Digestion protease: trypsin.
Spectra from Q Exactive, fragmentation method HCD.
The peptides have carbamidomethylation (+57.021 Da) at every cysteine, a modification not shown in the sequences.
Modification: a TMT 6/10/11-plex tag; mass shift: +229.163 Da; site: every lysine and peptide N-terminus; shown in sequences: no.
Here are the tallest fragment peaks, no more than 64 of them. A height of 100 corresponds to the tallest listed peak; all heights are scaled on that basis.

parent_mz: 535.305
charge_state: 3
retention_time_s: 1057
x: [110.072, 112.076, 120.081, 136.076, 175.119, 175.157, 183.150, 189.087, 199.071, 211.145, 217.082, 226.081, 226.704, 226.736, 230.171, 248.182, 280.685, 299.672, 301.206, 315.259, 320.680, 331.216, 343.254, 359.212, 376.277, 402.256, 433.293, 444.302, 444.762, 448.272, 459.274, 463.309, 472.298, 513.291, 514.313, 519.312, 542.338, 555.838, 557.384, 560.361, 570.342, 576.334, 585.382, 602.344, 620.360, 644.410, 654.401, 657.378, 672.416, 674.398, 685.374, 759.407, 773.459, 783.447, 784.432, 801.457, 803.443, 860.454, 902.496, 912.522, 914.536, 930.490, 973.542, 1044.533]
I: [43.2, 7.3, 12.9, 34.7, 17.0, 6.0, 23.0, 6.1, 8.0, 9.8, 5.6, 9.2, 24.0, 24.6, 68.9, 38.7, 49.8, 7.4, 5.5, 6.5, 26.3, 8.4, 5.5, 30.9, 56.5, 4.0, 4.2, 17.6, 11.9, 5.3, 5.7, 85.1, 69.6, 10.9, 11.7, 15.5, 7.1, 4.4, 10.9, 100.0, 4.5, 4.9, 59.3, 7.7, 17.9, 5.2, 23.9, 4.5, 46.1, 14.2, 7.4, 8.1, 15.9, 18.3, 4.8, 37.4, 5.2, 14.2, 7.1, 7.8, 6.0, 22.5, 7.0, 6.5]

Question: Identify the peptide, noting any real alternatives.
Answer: ELLSEENPSK
Probability: 90%

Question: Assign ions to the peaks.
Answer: 376.277: y1; 463.309: y2; 560.361: y3; 280.685: y3 2+; 674.398: y4; 803.443: y5; 359.212: b1; 472.298: b2; 585.382: b3; 672.416: b4; 801.457: b5; 930.490: b6; 1044.533: b7; 657.378: y4-NH3; 654.401: b4-H2O; 783.447: b5-H2O; 331.216: a1; 444.302: a2; 557.384: a3; 644.410: a4; 773.459: a5; 902.496: a6; 189.087: internal-SE-CO; 199.071: internal-SE-H2O; 217.082: internal-SE; 230.171: cleaved tag

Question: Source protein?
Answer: 1-aminocyclopropane-1-carboxylate oxidase homolog 6 (At1g04350, P93824), residues 322 to 331 (shared; other genes: 1).